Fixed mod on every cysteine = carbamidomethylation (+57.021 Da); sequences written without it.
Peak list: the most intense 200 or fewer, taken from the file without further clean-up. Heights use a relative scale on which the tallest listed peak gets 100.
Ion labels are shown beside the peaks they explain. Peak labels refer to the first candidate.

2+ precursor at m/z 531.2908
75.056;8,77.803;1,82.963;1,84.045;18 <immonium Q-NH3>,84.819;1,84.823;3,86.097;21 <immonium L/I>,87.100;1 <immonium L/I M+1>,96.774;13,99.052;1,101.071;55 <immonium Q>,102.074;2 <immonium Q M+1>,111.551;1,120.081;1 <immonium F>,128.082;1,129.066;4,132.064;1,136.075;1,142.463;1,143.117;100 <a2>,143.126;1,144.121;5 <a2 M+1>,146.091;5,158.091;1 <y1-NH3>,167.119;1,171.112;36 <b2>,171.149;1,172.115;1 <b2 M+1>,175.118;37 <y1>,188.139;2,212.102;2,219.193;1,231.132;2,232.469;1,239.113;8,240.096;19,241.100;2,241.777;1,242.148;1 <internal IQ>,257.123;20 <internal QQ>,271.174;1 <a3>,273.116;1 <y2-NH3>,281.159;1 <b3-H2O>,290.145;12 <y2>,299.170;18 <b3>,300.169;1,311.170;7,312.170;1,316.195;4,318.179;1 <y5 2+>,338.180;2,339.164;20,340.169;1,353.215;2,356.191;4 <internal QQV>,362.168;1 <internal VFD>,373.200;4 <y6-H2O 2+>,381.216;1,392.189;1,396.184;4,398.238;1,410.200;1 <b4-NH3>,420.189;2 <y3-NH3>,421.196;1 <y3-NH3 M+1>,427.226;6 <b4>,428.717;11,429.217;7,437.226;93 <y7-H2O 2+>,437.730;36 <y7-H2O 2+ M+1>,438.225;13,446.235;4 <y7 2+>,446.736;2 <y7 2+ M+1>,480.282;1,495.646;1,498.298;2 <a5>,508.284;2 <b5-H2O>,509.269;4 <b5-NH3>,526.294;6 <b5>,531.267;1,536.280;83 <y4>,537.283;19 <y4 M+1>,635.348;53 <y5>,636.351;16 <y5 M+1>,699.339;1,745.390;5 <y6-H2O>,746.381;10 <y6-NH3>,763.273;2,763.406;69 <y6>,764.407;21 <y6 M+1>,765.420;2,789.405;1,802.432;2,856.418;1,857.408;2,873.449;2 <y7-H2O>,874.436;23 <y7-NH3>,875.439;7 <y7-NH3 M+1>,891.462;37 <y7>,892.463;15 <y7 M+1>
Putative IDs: {"GIQQVVFDR": "99%"}
Modifications: none
Formula: C47H76N14O14
Mass error: +0.5 ppm
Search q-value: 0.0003
Precursor neutral mass: 1060.567 Da
Order taken from the database: G1-I2, V6-F7

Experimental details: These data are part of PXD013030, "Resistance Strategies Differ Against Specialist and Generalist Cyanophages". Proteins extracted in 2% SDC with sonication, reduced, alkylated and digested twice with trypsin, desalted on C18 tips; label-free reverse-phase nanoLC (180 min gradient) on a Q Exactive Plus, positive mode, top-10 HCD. Experimental condition: organism: Synechococcus; treatment: cyanophage infection. The protease here was trypsin. The technique used to fragment the peptides was HCD.